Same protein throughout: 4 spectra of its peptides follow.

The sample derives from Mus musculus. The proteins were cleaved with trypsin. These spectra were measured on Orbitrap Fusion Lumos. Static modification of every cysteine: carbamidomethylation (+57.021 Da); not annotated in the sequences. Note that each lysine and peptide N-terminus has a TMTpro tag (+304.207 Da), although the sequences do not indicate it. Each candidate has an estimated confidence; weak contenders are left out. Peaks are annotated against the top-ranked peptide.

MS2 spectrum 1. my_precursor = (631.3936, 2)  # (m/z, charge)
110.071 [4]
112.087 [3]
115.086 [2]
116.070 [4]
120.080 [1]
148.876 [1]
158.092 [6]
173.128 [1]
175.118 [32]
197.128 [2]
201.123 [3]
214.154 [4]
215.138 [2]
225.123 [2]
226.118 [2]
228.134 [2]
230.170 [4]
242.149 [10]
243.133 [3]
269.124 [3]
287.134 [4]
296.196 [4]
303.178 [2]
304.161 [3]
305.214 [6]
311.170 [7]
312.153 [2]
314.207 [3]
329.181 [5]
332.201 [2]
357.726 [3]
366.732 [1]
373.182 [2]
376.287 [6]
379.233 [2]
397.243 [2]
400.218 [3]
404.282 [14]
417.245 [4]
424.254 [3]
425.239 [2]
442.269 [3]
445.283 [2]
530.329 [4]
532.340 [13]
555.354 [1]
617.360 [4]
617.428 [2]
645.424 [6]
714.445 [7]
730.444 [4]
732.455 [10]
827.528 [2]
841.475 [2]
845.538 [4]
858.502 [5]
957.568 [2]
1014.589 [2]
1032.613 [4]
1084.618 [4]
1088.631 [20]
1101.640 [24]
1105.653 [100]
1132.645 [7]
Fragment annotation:
  175.118 y1 +R
  304.161 y2 +E
  417.245 y3 +L
  530.329 y4 +L
  617.360 y5 +S
  730.444 y6 +L
  858.502 y7 +Q
  404.282 b1 +V
  532.340 b2 +Q
  645.424 b3 +L
  732.455 b4 +S
  845.538 b5 +L
  158.092 y1-NH3
  287.134 y2-NH3
  400.218 y3-NH3
  841.475 y7-NH3
  714.445 b4-H2O
  827.528 b5-H2O
  376.287 a1
  617.428 a3
  296.196 int. LSL-H2O
  311.170 int. QLS-H2O
  314.207 int. LSL
  329.181 int. QLS
  112.087 imm. R-NH3
  305.214 tag ion
ID: VQLSLLER (confident)

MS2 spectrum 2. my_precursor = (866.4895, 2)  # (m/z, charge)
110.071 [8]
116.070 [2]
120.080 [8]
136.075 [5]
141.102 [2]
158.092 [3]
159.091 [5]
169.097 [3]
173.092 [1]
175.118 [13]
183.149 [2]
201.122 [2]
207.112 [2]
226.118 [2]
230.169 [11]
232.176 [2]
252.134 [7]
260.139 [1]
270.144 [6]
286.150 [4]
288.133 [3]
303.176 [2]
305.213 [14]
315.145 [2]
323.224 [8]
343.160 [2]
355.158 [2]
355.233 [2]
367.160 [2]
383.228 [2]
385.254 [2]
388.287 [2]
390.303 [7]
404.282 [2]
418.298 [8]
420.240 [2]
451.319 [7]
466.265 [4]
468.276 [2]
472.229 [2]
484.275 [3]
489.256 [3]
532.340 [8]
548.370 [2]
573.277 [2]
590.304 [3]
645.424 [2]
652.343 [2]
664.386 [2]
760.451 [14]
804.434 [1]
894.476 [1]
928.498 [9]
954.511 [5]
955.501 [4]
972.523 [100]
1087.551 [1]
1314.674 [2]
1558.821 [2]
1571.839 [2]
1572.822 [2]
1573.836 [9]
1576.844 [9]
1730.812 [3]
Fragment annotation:
  175.118 y1 +R
  303.176 y2 +Q
  489.256 y3 +W
  590.304 y4 +T
  804.434 y6 +TI
  972.523 y8 +PA
  1087.551 y9 +D
  1314.674 y11 +NI
  418.298 b1 +L
  532.340 b2 +N
  645.424 b3 +I
  760.451 b4 +D
  158.092 y1-NH3
  286.150 y2-NH3
  472.229 y3-NH3
  573.277 y4-NH3
  954.511 y8-H2O
  955.501 y8-NH3
  390.303 a1
  141.102 int. PA-CO
  169.097 int. PA
  173.092 int. AT
  252.134 int. PAT-H2O
  260.139 int. TW-CO
  270.144 int. PAT
  288.133 int. TW
  315.145 int. WQ
  343.160 int. NID
  383.228 int. PATI
  484.275 int. PATIT
  159.091 imm. W
  305.213 tag ion
ID: LNIDPATITWQR (confident)

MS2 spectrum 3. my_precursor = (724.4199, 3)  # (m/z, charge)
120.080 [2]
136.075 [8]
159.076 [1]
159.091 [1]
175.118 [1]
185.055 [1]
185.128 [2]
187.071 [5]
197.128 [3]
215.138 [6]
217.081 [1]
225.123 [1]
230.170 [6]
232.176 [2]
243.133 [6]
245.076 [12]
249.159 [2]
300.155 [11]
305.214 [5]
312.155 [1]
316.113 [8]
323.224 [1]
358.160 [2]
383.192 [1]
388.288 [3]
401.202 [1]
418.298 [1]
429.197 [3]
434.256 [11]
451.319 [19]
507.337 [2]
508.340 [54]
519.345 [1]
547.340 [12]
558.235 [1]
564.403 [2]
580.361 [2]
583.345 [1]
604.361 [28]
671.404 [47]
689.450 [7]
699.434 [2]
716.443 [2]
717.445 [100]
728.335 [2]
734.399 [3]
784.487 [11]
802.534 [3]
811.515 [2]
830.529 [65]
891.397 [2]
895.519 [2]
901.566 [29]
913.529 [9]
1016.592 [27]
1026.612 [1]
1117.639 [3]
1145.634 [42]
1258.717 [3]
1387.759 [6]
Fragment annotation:
  451.319 y1 +K
  508.340 y2 +G
  671.404 y3 +Y
  784.487 y4 +I
  913.529 y5 +E
  1026.612 y6 +I
  434.256 b1 +E
  547.340 b2 +I
  604.361 b3 +G
  717.445 b4 +L
  830.529 b5 +L
  901.566 b6 +A
  1016.592 b7 +D
  1145.634 b8 +E
  1258.717 b9 +I
  1387.759 b10 +E
  895.519 y5-H2O
  699.434 b4-H2O
  519.345 a2
  689.450 a4
  802.534 a5
  1117.639 a8
  159.076 int. AD-CO
  185.128 int. LA
  187.071 int. AD
  215.138 int. EI-CO
  217.081 int. DE-CO
  225.123 int. EI-H2O
  243.133 int. EI
  245.076 int. DE
  300.155 int. LAD
  316.113 int. ADE
  358.160 int. DEI
  429.197 int. LADE
  136.075 imm. Y
  305.214 tag ion
ID: EIGLLADEIEIYGK (confident)

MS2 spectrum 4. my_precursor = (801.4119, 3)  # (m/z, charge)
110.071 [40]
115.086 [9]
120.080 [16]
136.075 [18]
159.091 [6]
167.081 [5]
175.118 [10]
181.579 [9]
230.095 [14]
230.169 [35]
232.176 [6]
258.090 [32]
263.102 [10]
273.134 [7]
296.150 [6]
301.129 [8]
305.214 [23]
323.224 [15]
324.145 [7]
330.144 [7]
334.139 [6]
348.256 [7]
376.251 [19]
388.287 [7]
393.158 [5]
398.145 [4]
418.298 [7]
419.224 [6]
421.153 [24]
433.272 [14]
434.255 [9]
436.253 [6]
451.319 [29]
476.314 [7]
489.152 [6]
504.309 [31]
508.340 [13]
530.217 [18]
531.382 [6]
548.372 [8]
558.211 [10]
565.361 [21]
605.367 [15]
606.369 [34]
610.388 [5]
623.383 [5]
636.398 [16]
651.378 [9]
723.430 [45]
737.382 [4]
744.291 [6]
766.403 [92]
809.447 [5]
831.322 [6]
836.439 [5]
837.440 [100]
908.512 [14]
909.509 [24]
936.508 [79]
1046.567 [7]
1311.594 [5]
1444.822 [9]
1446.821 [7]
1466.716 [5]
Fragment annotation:
  451.319 y1 +K
  508.340 y2 +G
  565.361 y3 +G
  636.398 y4 +A
  723.430 y5 +S
  909.509 y6 +W
  1046.567 y7 +H
  1466.716 y10 +PCY
  376.251 b1 +A
  433.272 b2 +G
  504.309 b3 +A
  651.378 b4 +F
  766.403 b5 +D
  837.440 b6 +A
  936.508 b7 +V
  348.256 a1
  476.314 a3
  623.383 a4
  809.447 a6
  908.512 a7
  230.095 int. PC-CO
  258.090 int. PC
  263.102 int. FD
  273.134 int. YH-CO
  296.150 int. HW-CO
  301.129 int. YH
  324.145 int. HW
  334.139 int. AFD
  421.153 int. PCY
  558.211 int. PCYH
  744.291 int. PCYHW
  831.322 int. PCYHWS
  110.071 imm. H
  120.080 imm. F
  136.075 imm. Y
  159.091 imm. W
  305.214 tag ion
ID: AGAFDAVPCYHWSAGGK (confident)

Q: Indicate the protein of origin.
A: Monofunctional C1-tetrahydrofolate synthase, mitochondrial (Mthfd1l, Q3V3R1).

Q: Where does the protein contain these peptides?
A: EIGLLADEIEIYGK (379-392), VQLSLLER (397-404), LNIDPATITWQR (563-574), AGAFDAVPCYHWSAGGK (819-835).

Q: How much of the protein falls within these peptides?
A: They cover 51 of 977 residues (5%).